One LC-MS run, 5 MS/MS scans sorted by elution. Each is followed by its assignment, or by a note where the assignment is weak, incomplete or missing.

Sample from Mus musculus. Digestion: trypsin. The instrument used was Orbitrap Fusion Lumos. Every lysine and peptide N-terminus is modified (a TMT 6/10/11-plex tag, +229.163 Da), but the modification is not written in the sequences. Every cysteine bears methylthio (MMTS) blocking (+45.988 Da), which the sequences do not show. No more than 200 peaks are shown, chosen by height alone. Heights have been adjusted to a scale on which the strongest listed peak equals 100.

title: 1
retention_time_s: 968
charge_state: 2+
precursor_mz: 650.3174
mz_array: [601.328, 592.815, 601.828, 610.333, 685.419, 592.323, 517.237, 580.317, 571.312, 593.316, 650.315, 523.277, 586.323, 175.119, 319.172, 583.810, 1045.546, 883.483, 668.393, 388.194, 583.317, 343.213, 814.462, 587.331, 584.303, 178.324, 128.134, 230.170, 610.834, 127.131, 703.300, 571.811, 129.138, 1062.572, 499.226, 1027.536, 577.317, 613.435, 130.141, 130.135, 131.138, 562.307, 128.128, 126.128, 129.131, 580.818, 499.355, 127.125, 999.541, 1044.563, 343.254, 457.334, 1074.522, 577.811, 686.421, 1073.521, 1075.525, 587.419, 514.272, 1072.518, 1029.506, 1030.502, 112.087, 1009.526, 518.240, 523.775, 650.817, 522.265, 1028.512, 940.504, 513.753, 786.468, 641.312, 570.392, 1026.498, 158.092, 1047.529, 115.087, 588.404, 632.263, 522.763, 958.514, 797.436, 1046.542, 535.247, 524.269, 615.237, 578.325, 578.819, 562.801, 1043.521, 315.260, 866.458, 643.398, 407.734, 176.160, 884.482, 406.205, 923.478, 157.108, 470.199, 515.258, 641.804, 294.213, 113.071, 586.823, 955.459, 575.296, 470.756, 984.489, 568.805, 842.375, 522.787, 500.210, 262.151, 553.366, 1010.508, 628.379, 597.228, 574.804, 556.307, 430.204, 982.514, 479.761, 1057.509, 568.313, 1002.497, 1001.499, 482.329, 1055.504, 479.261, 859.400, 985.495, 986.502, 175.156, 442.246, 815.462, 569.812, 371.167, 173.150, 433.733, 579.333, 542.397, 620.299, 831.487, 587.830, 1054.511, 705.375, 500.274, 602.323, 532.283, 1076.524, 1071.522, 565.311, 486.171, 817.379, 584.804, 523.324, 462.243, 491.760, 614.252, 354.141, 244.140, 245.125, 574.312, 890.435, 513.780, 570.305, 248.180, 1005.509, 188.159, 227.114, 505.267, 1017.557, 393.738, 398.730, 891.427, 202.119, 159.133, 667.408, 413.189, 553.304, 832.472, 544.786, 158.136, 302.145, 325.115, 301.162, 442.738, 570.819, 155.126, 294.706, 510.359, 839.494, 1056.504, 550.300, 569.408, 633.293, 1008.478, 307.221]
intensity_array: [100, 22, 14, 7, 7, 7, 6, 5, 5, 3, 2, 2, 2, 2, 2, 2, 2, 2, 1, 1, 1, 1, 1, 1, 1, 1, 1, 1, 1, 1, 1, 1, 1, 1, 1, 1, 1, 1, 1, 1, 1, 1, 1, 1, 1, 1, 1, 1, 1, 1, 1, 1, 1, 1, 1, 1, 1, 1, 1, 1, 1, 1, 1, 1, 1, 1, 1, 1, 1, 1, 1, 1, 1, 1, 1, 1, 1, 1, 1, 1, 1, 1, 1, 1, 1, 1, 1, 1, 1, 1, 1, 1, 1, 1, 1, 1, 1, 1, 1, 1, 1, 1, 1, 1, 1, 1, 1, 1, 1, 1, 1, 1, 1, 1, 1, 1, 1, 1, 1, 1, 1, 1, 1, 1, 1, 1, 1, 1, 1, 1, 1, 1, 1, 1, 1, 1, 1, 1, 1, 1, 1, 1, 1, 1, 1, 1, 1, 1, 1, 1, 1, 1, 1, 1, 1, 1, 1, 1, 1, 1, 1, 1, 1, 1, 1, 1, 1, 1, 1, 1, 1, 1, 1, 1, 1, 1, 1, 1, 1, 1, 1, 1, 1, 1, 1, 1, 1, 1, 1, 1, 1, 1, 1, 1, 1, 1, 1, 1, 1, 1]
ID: LRADES(ph)GSR
Estimated confidence: 98%
Also possible: none
Elemental formula: C46[13C]4H88N16[15N]O21P; Intensity explained: 64%; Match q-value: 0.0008; Protein match: Pre-B-cell leukemia transcription factor-interacting protein 1 (Pbxip1, Q3TVI8)
Identified fragments: prec-H3PO4²⁺ = 601.328, prec-H3PO4²⁺ isotope = 601.828, b4 = 685.419, y5-H3PO4 = 517.237, prec²⁺ = 650.315, y1 = 175.119, y3 = 319.172, b6-H3PO4 = 883.483, b4-NH3 = 668.393, y4-H3PO4 = 388.194, b4²⁺ = 343.213, b5 = 814.462, reporter ion = 128.134, intact tag = 230.170, reporter ion = 127.131, y7-H3PO4 = 703.300, reporter ion = 129.138, b8-H3PO4 = 1027.536, reporter ion = 130.141, reporter ion = 130.135, reporter ion = 131.138, reporter ion = 128.128, reporter ion = 126.128, reporter ion = 129.131, b2 = 499.355, reporter ion = 127.125, b1 = 343.254, b4 isotope = 686.421, b8-H3PO4²⁺ = 514.272, imm R-NH3 = 112.087, y5-H3PO4 isotope = 518.240, prec²⁺ isotope = 650.817, b7-H3PO4 = 940.504, a5 = 786.468, prec-H2O²⁺ = 641.312, b3 = 570.392, y1-NH3 = 158.092, y6-H3PO4 = 632.263, b5-NH3 = 797.436, a1 = 315.260, b5²⁺ = 407.734, b6-H3PO4 isotope = 884.482, y1-H2O = 157.108, prec-NH3²⁺ = 641.804, b7-H3PO4²⁺ = 470.756, y2 = 262.151, b3-NH3 = 553.366, y8-H3PO4²⁺ = 430.204, b2-NH3 = 482.329, y8-H3PO4 = 859.400, b6-H3PO4²⁺ = 442.246, b5 isotope = 815.462, a3 = 542.397, y4 = 486.171, y2-H2O = 244.140, y2-NH3 = 245.125, b5-H2O²⁺ = 398.730, b4-H2O = 667.408, y3-NH3 = 302.145, y3-H2O = 301.162

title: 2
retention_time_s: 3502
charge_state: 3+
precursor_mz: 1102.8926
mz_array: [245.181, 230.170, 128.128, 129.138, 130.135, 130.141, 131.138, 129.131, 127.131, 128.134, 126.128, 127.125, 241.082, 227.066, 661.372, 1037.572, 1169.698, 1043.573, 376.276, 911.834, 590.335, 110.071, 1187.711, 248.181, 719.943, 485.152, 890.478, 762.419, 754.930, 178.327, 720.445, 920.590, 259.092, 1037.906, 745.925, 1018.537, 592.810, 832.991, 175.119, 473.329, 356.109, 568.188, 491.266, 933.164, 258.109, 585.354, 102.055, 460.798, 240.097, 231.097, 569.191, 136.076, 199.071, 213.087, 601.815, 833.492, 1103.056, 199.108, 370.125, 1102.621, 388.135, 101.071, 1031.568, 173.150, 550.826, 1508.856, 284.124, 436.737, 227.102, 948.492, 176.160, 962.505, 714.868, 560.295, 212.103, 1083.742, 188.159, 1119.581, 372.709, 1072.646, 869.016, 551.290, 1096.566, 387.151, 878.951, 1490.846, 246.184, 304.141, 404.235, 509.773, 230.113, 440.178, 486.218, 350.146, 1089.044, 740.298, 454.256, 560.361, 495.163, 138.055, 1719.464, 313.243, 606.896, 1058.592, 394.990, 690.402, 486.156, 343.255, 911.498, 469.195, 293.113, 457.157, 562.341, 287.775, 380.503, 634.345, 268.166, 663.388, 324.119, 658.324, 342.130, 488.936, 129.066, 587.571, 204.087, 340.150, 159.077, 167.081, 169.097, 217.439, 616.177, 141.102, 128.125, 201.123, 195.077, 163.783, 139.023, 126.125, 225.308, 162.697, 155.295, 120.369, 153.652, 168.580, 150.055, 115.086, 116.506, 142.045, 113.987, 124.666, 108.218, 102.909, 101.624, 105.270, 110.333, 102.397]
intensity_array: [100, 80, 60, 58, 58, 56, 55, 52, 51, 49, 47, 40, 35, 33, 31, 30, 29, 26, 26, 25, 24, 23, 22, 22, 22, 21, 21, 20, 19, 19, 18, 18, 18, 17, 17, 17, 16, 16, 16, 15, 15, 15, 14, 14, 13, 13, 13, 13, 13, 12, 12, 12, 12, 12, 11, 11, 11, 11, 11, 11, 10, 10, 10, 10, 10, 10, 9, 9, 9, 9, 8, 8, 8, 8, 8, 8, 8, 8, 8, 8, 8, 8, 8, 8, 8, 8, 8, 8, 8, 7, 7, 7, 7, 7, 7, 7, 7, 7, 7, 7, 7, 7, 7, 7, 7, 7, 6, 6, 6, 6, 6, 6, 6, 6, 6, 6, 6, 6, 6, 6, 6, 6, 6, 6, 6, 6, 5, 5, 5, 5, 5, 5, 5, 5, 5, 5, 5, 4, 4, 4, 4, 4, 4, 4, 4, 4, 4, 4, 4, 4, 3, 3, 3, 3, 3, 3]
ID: SSSVATQQTT(ph)LSSIPSHPST(ph)AGKIFR
Estimated confidence: 25%
Also possible: SSSVATQQTT(ph)LSSIPSHPS(ph)TAGKIFR - 20%; SSSVATQQTTLSS(ph)IPSHPST(ph)AGKIFR - 10%; SSSVATQQTTLSS(ph)IPSHPS(ph)TAGKIFR - 10%
The fragments leave the site open.
Identified fragments, assuming the first: intact tag = 230.170, reporter ion = 128.128, reporter ion = 129.138, reporter ion = 130.135, reporter ion = 130.141, reporter ion = 131.138, reporter ion = 129.131, reporter ion = 127.131, reporter ion = 128.134, reporter ion = 126.128, reporter ion = 127.125, b5 = 661.372, b4 = 590.335, imm H = 110.071, y9-H3PO4 = 1187.711, b7 = 890.478, b6 = 762.419, y12-H3PO4²⁺ = 754.930, y6 = 920.590, b8 = 1018.537, y1 = 175.119, b3 = 491.266, y6²⁺ = 460.798, imm Q = 101.071, y12-H3PO4 = 1508.856, b17-H3PO4²⁺ = 962.505, b9 = 1119.581, b2 = 404.235, a4 = 562.341, y9-H2O²⁺ = 634.345, reporter ion = 128.125, reporter ion = 126.125

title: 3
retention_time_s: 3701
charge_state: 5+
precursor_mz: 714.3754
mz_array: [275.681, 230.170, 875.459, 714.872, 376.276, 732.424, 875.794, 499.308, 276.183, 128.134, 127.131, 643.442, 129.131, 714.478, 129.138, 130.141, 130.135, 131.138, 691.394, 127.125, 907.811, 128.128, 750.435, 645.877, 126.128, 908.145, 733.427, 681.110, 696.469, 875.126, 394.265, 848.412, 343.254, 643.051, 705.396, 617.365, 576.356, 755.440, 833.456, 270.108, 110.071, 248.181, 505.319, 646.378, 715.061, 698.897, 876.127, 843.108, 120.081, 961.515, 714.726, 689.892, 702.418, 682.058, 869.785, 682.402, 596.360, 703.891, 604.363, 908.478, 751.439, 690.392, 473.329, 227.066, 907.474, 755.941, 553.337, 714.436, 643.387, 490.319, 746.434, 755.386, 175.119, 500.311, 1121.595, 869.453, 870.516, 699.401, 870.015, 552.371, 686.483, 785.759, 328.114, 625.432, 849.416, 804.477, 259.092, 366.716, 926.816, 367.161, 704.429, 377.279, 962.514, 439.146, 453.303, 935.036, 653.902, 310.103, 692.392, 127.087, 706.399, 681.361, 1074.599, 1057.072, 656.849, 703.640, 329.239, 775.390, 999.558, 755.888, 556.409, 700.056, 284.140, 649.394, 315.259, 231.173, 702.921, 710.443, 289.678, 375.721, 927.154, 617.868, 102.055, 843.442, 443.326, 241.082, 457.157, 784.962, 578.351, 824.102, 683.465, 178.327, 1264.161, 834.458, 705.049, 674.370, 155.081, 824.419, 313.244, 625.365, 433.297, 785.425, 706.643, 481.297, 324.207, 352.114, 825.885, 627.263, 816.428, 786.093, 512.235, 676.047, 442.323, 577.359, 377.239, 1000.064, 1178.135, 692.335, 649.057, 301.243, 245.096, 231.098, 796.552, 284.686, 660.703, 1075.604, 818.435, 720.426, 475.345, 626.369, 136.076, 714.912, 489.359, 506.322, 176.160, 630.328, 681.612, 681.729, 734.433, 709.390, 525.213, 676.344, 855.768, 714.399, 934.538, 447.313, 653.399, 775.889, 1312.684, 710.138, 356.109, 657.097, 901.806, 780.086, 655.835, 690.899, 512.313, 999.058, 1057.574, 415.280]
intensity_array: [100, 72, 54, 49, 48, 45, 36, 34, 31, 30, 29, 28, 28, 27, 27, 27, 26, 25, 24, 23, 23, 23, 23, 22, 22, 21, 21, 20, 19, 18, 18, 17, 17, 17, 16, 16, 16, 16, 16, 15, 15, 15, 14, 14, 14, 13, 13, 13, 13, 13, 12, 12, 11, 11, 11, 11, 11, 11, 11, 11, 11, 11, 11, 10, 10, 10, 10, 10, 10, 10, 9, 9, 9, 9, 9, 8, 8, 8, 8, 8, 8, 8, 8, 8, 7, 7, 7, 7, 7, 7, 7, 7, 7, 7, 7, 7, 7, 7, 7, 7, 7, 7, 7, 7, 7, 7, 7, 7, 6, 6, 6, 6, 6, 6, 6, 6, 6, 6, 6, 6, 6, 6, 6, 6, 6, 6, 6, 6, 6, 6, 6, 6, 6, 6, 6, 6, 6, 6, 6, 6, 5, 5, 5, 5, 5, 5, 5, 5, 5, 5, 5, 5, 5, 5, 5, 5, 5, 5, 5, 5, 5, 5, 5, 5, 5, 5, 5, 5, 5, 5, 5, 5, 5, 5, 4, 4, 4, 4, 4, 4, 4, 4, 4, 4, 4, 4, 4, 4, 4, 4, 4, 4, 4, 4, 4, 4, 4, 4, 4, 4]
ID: ISS(ph)PPGPPGDLEDEEGLKHLQQEAEK
Estimated confidence: 80%
Also possible: IS(ph)SPPGPPGDLEDEEGLKHLQQEAEK - 10%
The fragments leave the site open.
Protein match: GRB10-interacting GYF protein 1 (Gigyf1, Q99MR1)
Identified fragments, assuming the first: intact tag = 230.170, y19³⁺ isotope = 875.459, y1 = 376.276, y19³⁺ 2nd isotope = 875.794, b3-H3PO4 = 499.308, reporter ion = 128.134, reporter ion = 127.131, reporter ion = 129.131, reporter ion = 129.138, reporter ion = 130.141, reporter ion = 130.135, reporter ion = 131.138, reporter ion = 127.125, y20³⁺ isotope = 907.811, reporter ion = 128.128, b6-H3PO4 = 750.435, reporter ion = 126.128, y20³⁺ 2nd isotope = 908.145, y19³⁺ = 875.126, b6 = 848.412, b1 = 343.254, y4 = 705.396, y3 = 576.356, y5 = 833.456, internal PGD = 270.108, imm H = 110.071, y2 = 505.319, y19³⁺ 3rd isotope = 876.127, y6 = 961.515, b4-H3PO4 = 596.360, y20³⁺ 3rd isotope = 908.478, b6-H3PO4 isotope = 751.439, y20³⁺ = 907.474, b3-H3PO4 isotope = 500.311, y11²⁺ isotope = 870.516, y11²⁺ = 870.015, y16³⁺ isotope = 785.759, b6 isotope = 849.416, internal PPGD = 367.161, y1 isotope = 377.279, y6 isotope = 962.514, y12²⁺ isotope = 935.036, y4 isotope = 706.399, y7 = 1074.599, y13²⁺ isotope = 999.558, a1 = 315.259, intact tag isotope = 231.173, imm E = 102.055, y9²⁺ = 784.962, y5 isotope = 834.458, y16³⁺ = 785.425, internal PGDLED = 627.263, y5-NH3 = 816.428, y16³⁺ 2nd isotope = 786.093, internal PGDLE = 512.235, y3 isotope = 577.359, y13²⁺ 2nd isotope = 1000.064, y7 isotope = 1075.604, y2 isotope = 506.322, y12²⁺ = 934.538, y13²⁺ = 999.058

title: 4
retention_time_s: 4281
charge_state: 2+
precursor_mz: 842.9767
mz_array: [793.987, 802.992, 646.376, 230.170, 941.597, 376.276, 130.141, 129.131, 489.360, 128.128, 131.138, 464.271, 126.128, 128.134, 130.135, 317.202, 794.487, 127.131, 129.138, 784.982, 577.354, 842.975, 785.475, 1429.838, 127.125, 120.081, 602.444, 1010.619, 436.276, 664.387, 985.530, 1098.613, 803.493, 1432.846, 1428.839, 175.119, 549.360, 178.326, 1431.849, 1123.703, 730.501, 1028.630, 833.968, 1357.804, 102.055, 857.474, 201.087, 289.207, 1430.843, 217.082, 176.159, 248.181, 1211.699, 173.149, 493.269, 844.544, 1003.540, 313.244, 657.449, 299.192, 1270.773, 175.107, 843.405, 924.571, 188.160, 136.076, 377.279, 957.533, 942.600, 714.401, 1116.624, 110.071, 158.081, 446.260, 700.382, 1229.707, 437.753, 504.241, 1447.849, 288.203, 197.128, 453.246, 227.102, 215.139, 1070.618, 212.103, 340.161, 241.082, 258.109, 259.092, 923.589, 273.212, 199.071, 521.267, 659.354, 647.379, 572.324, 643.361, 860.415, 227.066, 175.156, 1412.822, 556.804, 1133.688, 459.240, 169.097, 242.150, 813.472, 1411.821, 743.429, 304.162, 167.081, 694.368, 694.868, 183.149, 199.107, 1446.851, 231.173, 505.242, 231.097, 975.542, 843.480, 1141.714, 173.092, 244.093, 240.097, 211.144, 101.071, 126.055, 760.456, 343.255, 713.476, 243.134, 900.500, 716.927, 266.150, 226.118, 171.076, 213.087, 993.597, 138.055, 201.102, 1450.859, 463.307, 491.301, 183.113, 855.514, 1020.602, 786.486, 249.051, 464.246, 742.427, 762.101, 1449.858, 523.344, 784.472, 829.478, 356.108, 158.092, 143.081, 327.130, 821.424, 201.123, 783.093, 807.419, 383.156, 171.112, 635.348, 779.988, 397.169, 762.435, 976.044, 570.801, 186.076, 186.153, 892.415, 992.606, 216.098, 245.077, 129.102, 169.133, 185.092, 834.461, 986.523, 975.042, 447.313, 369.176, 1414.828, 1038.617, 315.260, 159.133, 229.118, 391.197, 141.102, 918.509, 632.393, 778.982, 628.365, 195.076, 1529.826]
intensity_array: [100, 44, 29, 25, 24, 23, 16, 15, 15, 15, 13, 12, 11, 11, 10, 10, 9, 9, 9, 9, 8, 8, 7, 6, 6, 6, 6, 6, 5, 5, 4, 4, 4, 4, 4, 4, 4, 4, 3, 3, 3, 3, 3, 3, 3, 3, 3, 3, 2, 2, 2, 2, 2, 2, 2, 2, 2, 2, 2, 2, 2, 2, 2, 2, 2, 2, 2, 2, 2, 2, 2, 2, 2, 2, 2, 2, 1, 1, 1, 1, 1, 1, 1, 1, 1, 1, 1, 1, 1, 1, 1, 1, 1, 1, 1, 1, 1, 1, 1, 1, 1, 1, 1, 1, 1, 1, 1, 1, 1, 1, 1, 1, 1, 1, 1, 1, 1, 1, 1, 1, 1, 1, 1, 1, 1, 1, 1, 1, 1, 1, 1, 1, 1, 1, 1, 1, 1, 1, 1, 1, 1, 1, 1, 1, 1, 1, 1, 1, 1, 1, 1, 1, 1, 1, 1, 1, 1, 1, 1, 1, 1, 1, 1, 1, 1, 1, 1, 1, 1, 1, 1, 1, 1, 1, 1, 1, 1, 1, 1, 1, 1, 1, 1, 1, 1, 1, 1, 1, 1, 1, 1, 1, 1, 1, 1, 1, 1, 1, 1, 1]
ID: SFLS(ph)PNQILK
Estimated confidence: 99%
Also possible: none
Elemental formula: C69[13C]8H128N15[15N]2O22P; Intensity explained: 64%; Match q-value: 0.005; Protein match: ATP synthase peripheral stalk subunit OSCP, mitochondrial (Atp5po, Q9DB20)
Identified fragments: prec-H3PO4²⁺ = 793.987, b4-H3PO4 = 646.376, intact tag = 230.170, y6 = 941.597, y1 = 376.276, reporter ion = 130.141, reporter ion = 129.131, y2 = 489.360, reporter ion = 128.128, reporter ion = 131.138, b2 = 464.271, reporter ion = 126.128, reporter ion = 128.134, reporter ion = 130.135, b1 = 317.202, prec-H3PO4²⁺ isotope = 794.487, reporter ion = 127.131, reporter ion = 129.138, b3 = 577.354, prec²⁺ = 842.975, reporter ion = 127.125, imm F = 120.081, y3 = 602.444, y7-H3PO4 = 1010.619, a2 = 436.276, b7-H3PO4 = 985.530, b8-H3PO4 = 1098.613, a3 = 549.360, y8-H3PO4 = 1123.703, y4 = 730.501, prec-H2O²⁺ = 833.968, b6-H3PO4 = 857.474, a1 = 289.207, b9-H3PO4 = 1211.699, y9-H3PO4 = 1270.773, y6-NH3 = 924.571, y1 isotope = 377.279, y6 isotope = 942.600, b2-H2O = 446.260, internal PNQI = 453.246, internal PN = 212.103, internal PNQ = 340.161, b4-H3PO4 isotope = 647.379, internal QI = 242.150, b5-H3PO4 = 743.429, intact tag isotope = 231.173, prec²⁺ isotope = 843.480, imm Q = 101.071, y4-NH3 = 713.476

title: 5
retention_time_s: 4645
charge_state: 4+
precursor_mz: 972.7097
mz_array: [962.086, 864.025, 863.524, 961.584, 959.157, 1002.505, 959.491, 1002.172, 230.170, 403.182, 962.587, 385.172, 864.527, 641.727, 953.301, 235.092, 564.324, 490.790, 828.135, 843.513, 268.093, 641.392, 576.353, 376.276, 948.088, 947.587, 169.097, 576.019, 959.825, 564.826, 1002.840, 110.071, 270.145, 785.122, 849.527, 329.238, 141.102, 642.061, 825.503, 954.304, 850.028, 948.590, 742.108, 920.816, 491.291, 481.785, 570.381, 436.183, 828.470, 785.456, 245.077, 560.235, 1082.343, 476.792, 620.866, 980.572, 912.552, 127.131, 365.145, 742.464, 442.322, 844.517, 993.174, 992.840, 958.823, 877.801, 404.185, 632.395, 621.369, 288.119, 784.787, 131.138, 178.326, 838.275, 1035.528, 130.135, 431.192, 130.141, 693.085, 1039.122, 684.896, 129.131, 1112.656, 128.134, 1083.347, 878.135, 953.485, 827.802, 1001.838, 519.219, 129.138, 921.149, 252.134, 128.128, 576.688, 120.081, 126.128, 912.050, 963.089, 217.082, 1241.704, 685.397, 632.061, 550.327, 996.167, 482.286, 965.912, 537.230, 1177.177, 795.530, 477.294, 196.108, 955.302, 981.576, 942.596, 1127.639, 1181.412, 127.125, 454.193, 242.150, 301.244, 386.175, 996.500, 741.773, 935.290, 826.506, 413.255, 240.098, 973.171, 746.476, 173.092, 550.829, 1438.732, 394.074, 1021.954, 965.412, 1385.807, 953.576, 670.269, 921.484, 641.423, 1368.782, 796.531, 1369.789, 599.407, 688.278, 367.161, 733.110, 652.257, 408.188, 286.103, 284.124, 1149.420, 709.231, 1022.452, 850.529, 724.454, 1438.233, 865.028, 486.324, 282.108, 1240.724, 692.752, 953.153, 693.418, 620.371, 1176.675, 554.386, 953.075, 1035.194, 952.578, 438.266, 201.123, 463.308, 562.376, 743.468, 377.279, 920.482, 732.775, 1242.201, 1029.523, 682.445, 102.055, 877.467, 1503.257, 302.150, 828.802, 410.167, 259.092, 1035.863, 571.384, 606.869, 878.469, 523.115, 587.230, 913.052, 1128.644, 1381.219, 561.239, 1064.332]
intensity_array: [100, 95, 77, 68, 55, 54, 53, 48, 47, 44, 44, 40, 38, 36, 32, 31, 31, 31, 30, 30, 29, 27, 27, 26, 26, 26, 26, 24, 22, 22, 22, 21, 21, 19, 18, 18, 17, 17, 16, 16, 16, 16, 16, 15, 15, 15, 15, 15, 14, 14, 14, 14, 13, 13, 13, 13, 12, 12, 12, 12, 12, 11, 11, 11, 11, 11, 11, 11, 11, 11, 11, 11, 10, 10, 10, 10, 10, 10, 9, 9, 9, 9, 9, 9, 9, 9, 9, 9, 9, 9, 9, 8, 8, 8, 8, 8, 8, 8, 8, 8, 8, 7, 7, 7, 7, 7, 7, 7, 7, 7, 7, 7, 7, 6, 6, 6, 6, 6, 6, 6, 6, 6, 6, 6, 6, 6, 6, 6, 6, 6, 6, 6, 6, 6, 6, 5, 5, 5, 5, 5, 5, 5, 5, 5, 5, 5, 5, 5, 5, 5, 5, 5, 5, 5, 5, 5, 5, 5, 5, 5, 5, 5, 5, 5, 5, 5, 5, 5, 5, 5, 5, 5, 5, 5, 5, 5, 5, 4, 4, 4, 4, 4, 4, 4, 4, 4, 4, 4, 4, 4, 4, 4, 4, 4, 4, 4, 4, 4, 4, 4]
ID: VIQATTHFLQKPVPGFEECEDEVTS(ph)DPATD
Estimated confidence: 60%
Also possible: VIQATTHFLQKPVPGFEECEDEVT(ph)SDPATD - 40%
The fragments leave the site open.
Protein match: Protein farnesyltransferase subunit beta (Fntb, Q8K2I1)
Identified fragments, assuming the first: b13²⁺ isotope = 962.086, b11²⁺ isotope = 864.025, b11²⁺ = 863.524, b13²⁺ = 961.584, intact tag = 230.170, y4 = 403.182, b13²⁺ 2nd isotope = 962.587, y4-H2O = 385.172, b11²⁺ 2nd isotope = 864.527, b13³⁺ isotope = 641.727, y2 = 235.092, b8²⁺ = 564.324, b7²⁺ = 490.790, b6 = 843.513, b13³⁺ = 641.392, b11³⁺ isotope = 576.353, b11³⁺ = 576.019, b8²⁺ isotope = 564.826, imm H = 110.071, internal PAT = 270.145, b17³⁺ isotope = 785.122, b1 = 329.238, b13³⁺ 2nd isotope = 642.061, b6-H2O = 825.503, b7²⁺ isotope = 491.291, b7-H2O²⁺ = 481.785, b3 = 570.381, b17³⁺ 2nd isotope = 785.456, internal PGFEE = 560.235, b9²⁺ = 620.866, b7 = 980.572, b12²⁺ isotope = 912.552, reporter ion = 127.131, b5 = 742.464, b2 = 442.322, b6 isotope = 844.517, b21³⁺ = 958.823, b19³⁺ isotope = 877.801, y4 isotope = 404.185, b9²⁺ isotope = 621.369, y3-H2O = 288.119, b17³⁺ = 784.787, reporter ion = 131.138, reporter ion = 130.135, internal PGFE = 431.192, reporter ion = 130.141, b15³⁺ isotope = 693.085, b10²⁺ = 684.896, reporter ion = 129.131, reporter ion = 128.134, b19³⁺ 2nd isotope = 878.135, b18³⁺ = 827.802, b22³⁺ = 1001.838, reporter ion = 129.138, internal PAT-H2O = 252.134, reporter ion = 128.128, b11³⁺ 2nd isotope = 576.688, imm F = 120.081, reporter ion = 126.128, b12²⁺ = 912.050, b13²⁺ 3rd isotope = 963.089, y2-H2O = 217.082, b10²⁺ isotope = 685.397, b7-H2O²⁺ isotope = 482.286, b17²⁺ isotope = 1177.177, b7 isotope = 981.576, b8 = 1127.639, reporter ion = 127.125, a1 = 301.244, y4-H2O isotope = 386.175, b16³⁺ = 741.773, b6-H2O isotope = 826.506, internal FLQK = 746.476, internal CED = 394.074, b4 = 641.423, b10 = 1368.782, b10 isotope = 1369.789, internal LQK = 599.407, y7-H3PO4 = 688.278, internal DPA = 284.124, internal PGFEEC = 709.231, b5-H2O = 724.454, b11²⁺ 3rd isotope = 865.028, b9 = 1240.724, b15³⁺ = 692.752, b15³⁺ 2nd isotope = 693.418, b17²⁺ = 1176.675, internal KPV = 554.386, b13-H2O²⁺ isotope = 953.075, b13-H2O²⁺ = 952.578, b5 isotope = 743.468, b20³⁺ = 920.482, internal QKPV = 682.445, imm E = 102.055, b19³⁺ = 877.467, internal PGF = 302.150, b3 isotope = 571.384, b19³⁺ 3rd isotope = 878.469, internal ECED = 523.115, y6-H3PO4 = 587.230, b12²⁺ 2nd isotope = 913.052, b8 isotope = 1128.644, internal PGFEE isotope = 561.239